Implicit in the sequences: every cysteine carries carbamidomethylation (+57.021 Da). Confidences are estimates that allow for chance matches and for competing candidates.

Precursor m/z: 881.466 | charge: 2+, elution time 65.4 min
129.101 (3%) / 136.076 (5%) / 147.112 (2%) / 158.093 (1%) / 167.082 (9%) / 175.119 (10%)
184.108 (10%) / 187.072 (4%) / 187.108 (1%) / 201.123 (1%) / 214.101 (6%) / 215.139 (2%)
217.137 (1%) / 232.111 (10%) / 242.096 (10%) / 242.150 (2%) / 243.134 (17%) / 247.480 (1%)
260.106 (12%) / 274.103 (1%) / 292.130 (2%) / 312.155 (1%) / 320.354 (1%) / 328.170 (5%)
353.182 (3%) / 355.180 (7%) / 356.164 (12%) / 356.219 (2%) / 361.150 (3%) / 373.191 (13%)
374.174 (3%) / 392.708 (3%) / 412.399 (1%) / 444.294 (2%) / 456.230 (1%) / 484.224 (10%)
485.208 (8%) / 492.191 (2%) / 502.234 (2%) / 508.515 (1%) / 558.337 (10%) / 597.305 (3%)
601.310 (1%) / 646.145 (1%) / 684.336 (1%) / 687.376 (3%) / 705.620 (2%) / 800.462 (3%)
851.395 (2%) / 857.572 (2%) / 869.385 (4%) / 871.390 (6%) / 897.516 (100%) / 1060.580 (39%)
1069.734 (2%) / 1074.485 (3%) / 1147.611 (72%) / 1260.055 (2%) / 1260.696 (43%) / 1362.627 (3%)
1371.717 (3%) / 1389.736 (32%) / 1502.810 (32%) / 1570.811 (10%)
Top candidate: QMLELSYPLENGIVR (confident, 99%)
Theoretical neutral mass: 1760.9131 Da
Bond coverage: 11 of 14
Residues the ladder does not order: Q1-M2, G12-V14
Fragment annotation: 897.52 [y8] | 1147.61 [y10] | 1260.70 [y11] | 1060.58 [y9] | 1502.81 [y13] | 1389.74 [y12] | 243.13 [int. LE] | 373.19 [b3] | 356.16 [b3-NH3] | 260.11 [b2] | 558.34 [y5] | 484.22 [b4-H2O] | 242.10 [b2-H2O] | 232.11 [a2] | 175.12 [y1] | 485.21 [b4-NH3] | 355.18 [b3-H2O] | 136.08 [Y immonium] | 374.17 [int. MLE] | 597.31 [b5-H2O] | 1371.72 [y12-H2O] | 687.38 [y6] | 800.46 [y7] | 502.23 [b4] | 356.22 [int. LEL] | 215.14 [int. LE-CO] | 444.29 [y4] | 684.34 [b6-H2O] | 158.09 [y1-NH3] | 201.12 [int. LS]

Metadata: Sample species: Schistosoma mansoni. Conditions of this sample: material: esophageal fragment; time: adult, 45 days after mouse infection. The peptides come from proteins digested with trypsin.